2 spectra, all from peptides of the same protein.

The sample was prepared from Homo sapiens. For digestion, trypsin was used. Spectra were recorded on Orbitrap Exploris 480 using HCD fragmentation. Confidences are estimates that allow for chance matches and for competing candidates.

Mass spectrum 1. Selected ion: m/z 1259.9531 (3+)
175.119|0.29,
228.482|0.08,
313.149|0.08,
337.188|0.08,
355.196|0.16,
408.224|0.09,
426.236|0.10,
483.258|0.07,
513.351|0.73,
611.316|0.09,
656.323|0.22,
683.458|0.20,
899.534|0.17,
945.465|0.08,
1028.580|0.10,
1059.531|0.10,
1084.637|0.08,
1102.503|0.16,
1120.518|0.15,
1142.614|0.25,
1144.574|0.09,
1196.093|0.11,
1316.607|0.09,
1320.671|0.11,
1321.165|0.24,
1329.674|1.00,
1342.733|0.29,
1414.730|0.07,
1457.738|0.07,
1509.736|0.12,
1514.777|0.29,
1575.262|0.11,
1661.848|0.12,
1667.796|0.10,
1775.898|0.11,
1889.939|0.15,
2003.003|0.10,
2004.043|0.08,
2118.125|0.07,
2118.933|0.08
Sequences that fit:
1) LGTTAGQMCSGLPGLSSVDINNFGDSINESEGIPLKR	almost certain
Marked peaks: 175.119 is y1, 355.196 is b4-18, 426.236 is b5-18, 483.258 is b6-18, 513.351 is y4, 611.316 is b7-18, 683.458 is y6, 899.534 is y8, 945.465 is y17^2+, 1028.580 is y9, 1059.531 is y19^2+, 1102.503 is b12-18, 1120.518 is b12, 1142.614 is y10, 1196.093 is y22^2+, 1320.671 is y25-18^2+, 1321.165 is y25-17^2+, 1329.674 is y25^2+, 1342.733 is y12, 1414.730 is y27^2+, 1457.738 is y13, 1509.736 is y29^2+, 1514.777 is y14, 1575.262 is y30^2+, 1661.848 is y15, 1667.796 is y32^2+, 1775.898 is y16, 1889.939 is y17, 2003.003 is y18

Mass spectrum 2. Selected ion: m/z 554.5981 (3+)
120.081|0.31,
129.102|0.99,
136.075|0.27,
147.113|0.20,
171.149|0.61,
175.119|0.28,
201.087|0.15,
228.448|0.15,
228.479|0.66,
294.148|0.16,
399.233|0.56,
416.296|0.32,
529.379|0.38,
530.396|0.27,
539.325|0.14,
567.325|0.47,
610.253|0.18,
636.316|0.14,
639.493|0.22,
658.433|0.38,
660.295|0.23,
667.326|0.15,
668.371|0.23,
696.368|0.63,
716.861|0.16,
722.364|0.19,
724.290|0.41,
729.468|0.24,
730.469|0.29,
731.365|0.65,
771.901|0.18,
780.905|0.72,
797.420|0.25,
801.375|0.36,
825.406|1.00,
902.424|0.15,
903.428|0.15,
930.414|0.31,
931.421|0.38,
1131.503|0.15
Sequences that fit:
1) RIEPAEELNSNDM(+15.99)K	almost certain
Marked peaks: 129.102 is y1-18, 147.113 is y1, 294.148 is y2, 399.233 is b3, 567.325 is b5, 610.253 is y5, 660.295 is y6-64, 668.371 is a6, 696.368 is b6, 724.290 is y6, 797.420 is a7, 825.406 is b7, 902.424 is y8-64, 903.428 is y8-64 13C
Probable co-eluting peptide: VVDRDSEEAEIIRK/3 at m/z 553.63, with 416.296 is y3, 529.379 is y4, 801.375 is b7, 930.414 is b8

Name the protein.
Proliferation marker protein Ki-67 (MKI67, P46013).